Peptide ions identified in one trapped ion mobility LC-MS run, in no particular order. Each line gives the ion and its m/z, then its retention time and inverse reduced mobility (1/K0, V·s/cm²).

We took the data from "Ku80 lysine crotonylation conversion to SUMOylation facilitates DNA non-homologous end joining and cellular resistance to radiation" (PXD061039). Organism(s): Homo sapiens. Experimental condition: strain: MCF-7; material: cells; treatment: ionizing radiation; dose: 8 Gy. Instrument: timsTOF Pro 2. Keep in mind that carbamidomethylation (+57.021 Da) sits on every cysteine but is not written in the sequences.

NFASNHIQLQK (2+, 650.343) RT 11.8 min; 1/K0 = 0.963
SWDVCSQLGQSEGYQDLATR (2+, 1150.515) RT 49.9 min; 1/K0 = 1.240
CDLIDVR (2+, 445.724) RT 22.6 min; 1/K0 = 0.818
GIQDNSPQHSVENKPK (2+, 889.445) RT 5.4 min; 1/K0 = 1.128
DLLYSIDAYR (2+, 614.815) RT 53.4 min; 1/K0 = 0.940
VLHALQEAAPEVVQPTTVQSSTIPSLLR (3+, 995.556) RT 64.0 min; 1/K0 = 1.063
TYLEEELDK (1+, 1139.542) RT 24.9 min; 1/K0 = 1.283
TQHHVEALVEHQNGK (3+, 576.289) RT 2.6 min; 1/K0 = 0.865
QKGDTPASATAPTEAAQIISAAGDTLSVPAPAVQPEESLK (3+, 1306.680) RT 74.7 min; 1/K0 = 1.210
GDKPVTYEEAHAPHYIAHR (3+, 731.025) RT 7.9 min; 1/K0 = 0.985
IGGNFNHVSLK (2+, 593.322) RT 15.7 min; 1/K0 = 0.936
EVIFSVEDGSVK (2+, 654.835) RT 37.7 min; 1/K0 = 0.958
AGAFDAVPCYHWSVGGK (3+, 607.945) RT 44.9 min; 1/K0 = 0.797
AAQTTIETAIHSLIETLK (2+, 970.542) RT 82.0 min; 1/K0 = 1.271
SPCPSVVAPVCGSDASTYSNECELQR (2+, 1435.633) RT 37.7 min; 1/K0 = 1.340
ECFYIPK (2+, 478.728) RT 26.2 min; 1/K0 = 0.886
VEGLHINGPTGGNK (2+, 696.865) RT 11.9 min; 1/K0 = 0.966
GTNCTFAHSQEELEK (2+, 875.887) RT 9.7 min; 1/K0 = 1.115
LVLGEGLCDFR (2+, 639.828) RT 50.8 min; 1/K0 = 0.956
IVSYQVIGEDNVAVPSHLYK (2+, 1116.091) RT 48.5 min; 1/K0 = 1.284
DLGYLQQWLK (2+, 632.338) RT 72.6 min; 1/K0 = 0.938
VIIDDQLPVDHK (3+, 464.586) RT 28.3 min; 1/K0 = 0.799
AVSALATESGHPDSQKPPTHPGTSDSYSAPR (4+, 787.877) RT 13.0 min; 1/K0 = 0.974
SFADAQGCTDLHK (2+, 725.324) RT 9.5 min; 1/K0 = 1.015
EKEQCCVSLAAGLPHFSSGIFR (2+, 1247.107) RT 56.6 min; 1/K0 = 1.312
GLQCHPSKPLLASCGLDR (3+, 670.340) RT 17.9 min; 1/K0 = 0.891
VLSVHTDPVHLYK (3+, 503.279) RT 23.9 min; 1/K0 = 0.823
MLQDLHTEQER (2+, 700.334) RT 9.2 min; 1/K0 = 1.014
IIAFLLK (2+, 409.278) RT 53.6 min; 1/K0 = 0.784
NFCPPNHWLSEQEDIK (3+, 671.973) RT 39.5 min; 1/K0 = 0.878
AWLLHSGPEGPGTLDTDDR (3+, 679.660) RT 39.3 min; 1/K0 = 0.856
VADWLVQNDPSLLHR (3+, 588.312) RT 48.5 min; 1/K0 = 0.852
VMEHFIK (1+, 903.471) RT 10.4 min; 1/K0 = 1.108
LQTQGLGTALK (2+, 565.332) RT 21.4 min; 1/K0 = 0.903
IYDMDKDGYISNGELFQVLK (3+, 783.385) RT 66.5 min; 1/K0 = 0.949
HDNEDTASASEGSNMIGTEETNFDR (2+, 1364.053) RT 30.0 min; 1/K0 = 1.303
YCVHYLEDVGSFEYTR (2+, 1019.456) RT 47.1 min; 1/K0 = 1.198
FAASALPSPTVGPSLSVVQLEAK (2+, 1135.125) RT 69.5 min; 1/K0 = 1.286
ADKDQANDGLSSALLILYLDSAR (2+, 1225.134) RT 80.3 min; 1/K0 = 1.339
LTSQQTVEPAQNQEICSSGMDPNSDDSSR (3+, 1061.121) RT 26.7 min; 1/K0 = 1.032
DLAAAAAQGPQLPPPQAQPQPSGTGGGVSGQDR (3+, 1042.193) RT 40.4 min; 1/K0 = 1.036
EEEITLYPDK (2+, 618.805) RT 28.4 min; 1/K0 = 0.921
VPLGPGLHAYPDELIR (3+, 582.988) RT 48.0 min; 1/K0 = 0.914
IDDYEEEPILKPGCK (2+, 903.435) RT 26.2 min; 1/K0 = 1.127
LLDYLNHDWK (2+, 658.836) RT 39.3 min; 1/K0 = 0.995
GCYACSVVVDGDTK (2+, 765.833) RT 18.6 min; 1/K0 = 1.011
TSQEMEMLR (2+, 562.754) RT 17.4 min; 1/K0 = 0.880
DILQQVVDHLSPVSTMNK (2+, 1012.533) RT 77.4 min; 1/K0 = 1.248
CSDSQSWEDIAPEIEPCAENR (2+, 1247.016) RT 53.2 min; 1/K0 = 1.258
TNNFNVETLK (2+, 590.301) RT 23.2 min; 1/K0 = 0.898
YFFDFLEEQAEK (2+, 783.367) RT 73.5 min; 1/K0 = 1.055
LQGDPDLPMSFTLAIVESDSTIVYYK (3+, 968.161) RT 74.6 min; 1/K0 = 1.220
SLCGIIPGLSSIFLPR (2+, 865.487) RT 84.7 min; 1/K0 = 1.094
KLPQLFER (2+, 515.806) RT 24.5 min; 1/K0 = 0.857
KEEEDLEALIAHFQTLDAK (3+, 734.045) RT 68.5 min; 1/K0 = 1.004
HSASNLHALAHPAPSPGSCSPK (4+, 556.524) RT 7.0 min; 1/K0 = 0.916
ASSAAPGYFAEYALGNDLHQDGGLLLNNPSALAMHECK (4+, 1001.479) RT 73.3 min; 1/K0 = 1.199
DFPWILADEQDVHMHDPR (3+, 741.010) RT 59.2 min; 1/K0 = 0.963
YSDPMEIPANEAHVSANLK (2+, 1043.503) RT 38.4 min; 1/K0 = 1.210
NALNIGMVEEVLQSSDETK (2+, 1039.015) RT 74.6 min; 1/K0 = 1.198
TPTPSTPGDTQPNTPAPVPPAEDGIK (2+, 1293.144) RT 33.8 min; 1/K0 = 1.297
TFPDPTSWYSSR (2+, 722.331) RT 49.9 min; 1/K0 = 0.989
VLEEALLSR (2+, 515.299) RT 31.3 min; 1/K0 = 0.859
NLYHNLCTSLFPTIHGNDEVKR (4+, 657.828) RT 41.9 min; 1/K0 = 0.919
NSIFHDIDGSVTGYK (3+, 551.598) RT 37.5 min; 1/K0 = 0.790
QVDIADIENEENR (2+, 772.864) RT 31.0 min; 1/K0 = 1.010
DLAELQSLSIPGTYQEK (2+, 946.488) RT 63.5 min; 1/K0 = 1.148